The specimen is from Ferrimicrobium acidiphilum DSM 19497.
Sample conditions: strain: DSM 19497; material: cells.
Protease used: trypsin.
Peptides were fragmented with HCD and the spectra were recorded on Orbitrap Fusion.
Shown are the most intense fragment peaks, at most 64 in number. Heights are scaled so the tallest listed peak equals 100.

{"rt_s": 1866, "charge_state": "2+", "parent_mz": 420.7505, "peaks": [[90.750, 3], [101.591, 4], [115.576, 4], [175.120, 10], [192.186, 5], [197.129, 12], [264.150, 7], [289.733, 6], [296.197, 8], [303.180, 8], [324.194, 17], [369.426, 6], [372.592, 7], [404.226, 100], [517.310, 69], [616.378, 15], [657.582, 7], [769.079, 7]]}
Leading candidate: (-17.03)-QLVITQR (confidence 0.50) or (-17.03)-QIVLTQR (confidence 0.50)
Measured neutral mass: 839.486 Da
Peak assignments, assuming the first: 175.120 = y1; 197.129 = a2; 296.197 = a3; 303.180 = y2; 324.194 = b3; 404.226 = y3; 517.310 = y4; 616.378 = y5